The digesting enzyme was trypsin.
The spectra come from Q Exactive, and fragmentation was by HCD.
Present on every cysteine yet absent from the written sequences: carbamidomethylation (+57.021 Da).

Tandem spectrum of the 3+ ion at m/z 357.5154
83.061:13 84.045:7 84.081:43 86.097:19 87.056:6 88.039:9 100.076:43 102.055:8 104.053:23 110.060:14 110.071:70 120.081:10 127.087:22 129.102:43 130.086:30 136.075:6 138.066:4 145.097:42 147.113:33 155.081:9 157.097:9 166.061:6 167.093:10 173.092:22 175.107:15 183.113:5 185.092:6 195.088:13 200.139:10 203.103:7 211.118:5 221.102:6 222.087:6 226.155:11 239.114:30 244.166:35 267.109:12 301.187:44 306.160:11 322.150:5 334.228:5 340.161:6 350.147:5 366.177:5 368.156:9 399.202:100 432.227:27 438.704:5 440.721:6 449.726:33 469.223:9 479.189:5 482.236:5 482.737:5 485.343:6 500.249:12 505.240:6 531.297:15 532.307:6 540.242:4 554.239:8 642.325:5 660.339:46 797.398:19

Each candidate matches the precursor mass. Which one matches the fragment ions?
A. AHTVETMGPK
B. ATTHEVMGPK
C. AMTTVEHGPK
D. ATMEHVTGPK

Pick B, ATTHEVMGPK. Matched b and y ion counts: 5 for A, 12 for B, 4 for C and 6 for D.

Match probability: 99%
Ions assigned: 84.045 E-H2O immonium; 84.081 K-NH3 immonium; 102.055 E immonium; 104.053 M immonium; 110.071 H immonium; 129.102 y1-H2O; 130.086 y1-NH3; 145.097 a2; 147.113 y1; 155.081 b2-H2O; 173.092 b2; 175.107 int TT-CO; 185.092 int TT-H2O; 203.103 int TT; 211.118 int TH-CO; 221.102 int TH-H2O; 226.155 y2-H2O; 239.114 int TH; 244.166 y2; 267.109 int HE; 301.187 y3; 322.150 int TTH-H2O; 340.161 int TTH; 350.147 int THE-H2O; 366.177 int HEV; 368.156 int THE; 399.202 y7++; 432.227 y4; 440.721 y8-H2O++; 449.726 y8++; 500.249 y9++; 531.297 y5; 540.242 b5; 642.325 y6-H2O; 660.339 y6; 797.398 y7